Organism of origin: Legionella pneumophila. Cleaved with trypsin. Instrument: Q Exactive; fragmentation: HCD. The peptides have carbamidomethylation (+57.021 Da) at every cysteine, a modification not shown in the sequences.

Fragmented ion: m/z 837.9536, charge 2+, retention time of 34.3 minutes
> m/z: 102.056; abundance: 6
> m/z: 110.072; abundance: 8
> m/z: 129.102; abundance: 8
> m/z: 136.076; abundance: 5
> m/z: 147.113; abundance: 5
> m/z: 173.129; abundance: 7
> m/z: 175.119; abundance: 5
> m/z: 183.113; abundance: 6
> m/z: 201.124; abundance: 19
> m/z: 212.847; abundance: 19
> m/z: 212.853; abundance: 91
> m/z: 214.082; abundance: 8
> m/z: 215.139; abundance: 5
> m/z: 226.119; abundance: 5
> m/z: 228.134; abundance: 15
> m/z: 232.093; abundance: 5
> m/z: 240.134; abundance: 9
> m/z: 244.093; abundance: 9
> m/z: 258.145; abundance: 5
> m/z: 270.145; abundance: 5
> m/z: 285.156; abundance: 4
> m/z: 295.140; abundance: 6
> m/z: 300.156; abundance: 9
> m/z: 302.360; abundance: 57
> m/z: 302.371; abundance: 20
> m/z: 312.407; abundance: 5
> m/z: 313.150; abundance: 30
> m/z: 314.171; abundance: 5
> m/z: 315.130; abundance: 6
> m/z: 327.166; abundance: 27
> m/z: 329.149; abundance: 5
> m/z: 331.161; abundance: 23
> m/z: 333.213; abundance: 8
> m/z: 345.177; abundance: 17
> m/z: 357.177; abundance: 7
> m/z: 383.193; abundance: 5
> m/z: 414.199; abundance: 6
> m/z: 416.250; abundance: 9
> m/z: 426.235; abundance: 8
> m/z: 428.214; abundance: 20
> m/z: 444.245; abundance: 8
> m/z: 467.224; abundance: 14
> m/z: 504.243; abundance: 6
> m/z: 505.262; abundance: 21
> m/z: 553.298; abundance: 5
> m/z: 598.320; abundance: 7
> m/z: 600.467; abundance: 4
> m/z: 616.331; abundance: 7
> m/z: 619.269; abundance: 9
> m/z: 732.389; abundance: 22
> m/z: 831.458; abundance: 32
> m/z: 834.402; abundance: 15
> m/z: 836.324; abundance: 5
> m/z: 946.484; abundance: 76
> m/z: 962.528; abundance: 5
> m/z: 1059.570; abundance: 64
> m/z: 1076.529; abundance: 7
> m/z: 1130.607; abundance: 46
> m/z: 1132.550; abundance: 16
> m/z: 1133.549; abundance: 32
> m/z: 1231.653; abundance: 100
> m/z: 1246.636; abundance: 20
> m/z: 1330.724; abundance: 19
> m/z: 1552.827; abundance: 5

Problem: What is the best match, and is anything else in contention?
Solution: ISGSVTAIDVNLGDSVK, probability 99%

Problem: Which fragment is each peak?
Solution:
* 147.11 = y1
* 333.21 = y3
* 505.26 = y5
* 732.39 = y7
* 831.46 = y8
* 946.48 = y9
* 1059.57 = y10
* 1130.61 = y11
* 1231.65 = y12
* 1330.72 = y13
* 201.12 = b2
* 258.15 = b3
* 345.18 = b4
* 444.25 = b5
* 616.33 = b7
* 129.10 = y1-H2O
* 183.11 = b2-H2O
* 240.13 = b3-H2O
* 327.17 = b4-H2O
* 426.24 = b5-H2O
* 598.32 = b7-H2O
* 173.13 = a2
* 416.25 = a5
* 214.08 = int SGS-H2O
* 232.09 = int SGS
* 285.16 = int NLG
* 300.16 = int AID
* 329.15 = int DVN
* 331.16 = int SGSV
Another precursor seems to contribute: INEALGEITLDEEAR (2+), giving y1 175.12, b2 228.13, b3 357.18, b4 428.21, y4 504.24, y5 619.27, y10 1132.55